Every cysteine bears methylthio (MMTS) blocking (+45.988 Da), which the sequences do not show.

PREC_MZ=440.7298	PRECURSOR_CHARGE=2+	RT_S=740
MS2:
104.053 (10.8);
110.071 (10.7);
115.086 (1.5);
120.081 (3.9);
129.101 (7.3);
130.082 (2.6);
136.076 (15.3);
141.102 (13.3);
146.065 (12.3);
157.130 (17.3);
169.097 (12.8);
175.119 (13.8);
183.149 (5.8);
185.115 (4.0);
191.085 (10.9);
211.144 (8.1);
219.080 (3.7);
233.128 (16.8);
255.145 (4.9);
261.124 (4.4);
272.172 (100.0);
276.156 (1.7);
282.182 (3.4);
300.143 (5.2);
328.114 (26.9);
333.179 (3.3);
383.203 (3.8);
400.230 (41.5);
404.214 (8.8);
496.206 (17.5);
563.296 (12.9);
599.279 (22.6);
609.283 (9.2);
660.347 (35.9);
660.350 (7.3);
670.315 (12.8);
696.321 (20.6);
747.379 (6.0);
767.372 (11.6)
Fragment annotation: y(1) 175.119, y(2) 272.172, y(5) 599.279, y(5)++ 300.143, y(6) 670.315, y(7) 767.372, b(2) 211.144, b(3) 282.182, b(6) 609.283, y(2)-NH3 255.145, a(2) 183.149, int(PDD) 328.114, int(PAPDD) 496.206
Assignment: IPAPDDPR
Match confidence: 99%
Modifications: none | Formula: C38H61N11O13 | Monoisotopic mass: 879.4450 Da | Bond coverage: 5 of 7 | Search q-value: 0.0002 | Measured neutral mass: 879.445 Da
Apparently also in the isolation window: MSPYPQR/2 at m/z 439.71, with b(2) 219.080, y(3) 400.230, y(4) 563.296, y(5) 660.347, y(6) 747.379

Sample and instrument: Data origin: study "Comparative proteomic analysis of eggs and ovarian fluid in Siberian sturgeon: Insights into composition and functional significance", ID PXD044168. The sample was prepared from Acipenser baerii. Egg proteins extracted in urea/CHAPS lysis buffer; FASP digestion with TCEP/MMTS and trypsin; Evosep One 88 min gradient on C18 AQ column; Orbitrap Exploris 480 data-dependent acquisition, top 40, HCD NCE 30%. Protease used: trypsin. The measurements were made on Orbitrap Exploris 480.